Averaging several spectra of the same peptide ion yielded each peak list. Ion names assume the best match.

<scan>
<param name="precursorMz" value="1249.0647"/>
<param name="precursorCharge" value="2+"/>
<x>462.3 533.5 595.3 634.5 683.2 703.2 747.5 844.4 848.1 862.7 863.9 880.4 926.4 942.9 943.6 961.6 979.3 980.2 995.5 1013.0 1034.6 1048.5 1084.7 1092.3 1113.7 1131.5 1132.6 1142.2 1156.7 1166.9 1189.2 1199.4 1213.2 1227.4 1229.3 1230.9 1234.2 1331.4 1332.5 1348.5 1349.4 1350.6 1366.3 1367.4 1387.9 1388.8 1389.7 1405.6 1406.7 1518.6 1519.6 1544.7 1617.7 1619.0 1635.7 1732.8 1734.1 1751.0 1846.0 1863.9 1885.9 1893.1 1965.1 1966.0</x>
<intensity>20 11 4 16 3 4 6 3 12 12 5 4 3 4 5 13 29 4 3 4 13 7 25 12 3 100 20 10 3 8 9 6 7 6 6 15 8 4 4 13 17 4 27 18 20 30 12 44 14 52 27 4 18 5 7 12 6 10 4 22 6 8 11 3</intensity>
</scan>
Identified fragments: y4 at 462.3; y5 at 533.5; y6 at 634.5; y13^2 at 703.2; y7 at 747.5; y8-H2O at 844.4; b8 at 880.4; b9-H2O at 961.6; b9 at 979.3; b9 M+1 at 980.2; y10 at 1034.6; y20^2 at 1084.7; b10 at 1092.3; y11-H2O at 1113.7; y11 at 1131.5; y11 M+1 at 1132.6; y21^2 at 1142.2; b12-H2O at 1348.5; b12-NH3 at 1349.4; b12-NH3 M+1 at 1350.6; y13 at 1405.6; y13 M+1 at 1406.7; y14 at 1518.6; y14 M+1 at 1519.6; y15 at 1617.7; b15 at 1635.7; y16 at 1732.8; b17 at 1863.9
Candidate: ITDFGAC(cam)DVLC(cam)NPGDDITAVESK
ID confidence: high, 99%
Lower-ranked matches: none in contention
Mods: carbamidomethylation on C7 and carbamidomethylation on C11 | Explained intensity: 63% | Cleavages seen: 13 of 22 | Species: Schizosaccharomyces pombe

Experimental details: Sample source (organism): Schizosaccharomyces pombe. Fragmentation was carried out by CID. Expect fragment mass errors of up to 0.5 m/z.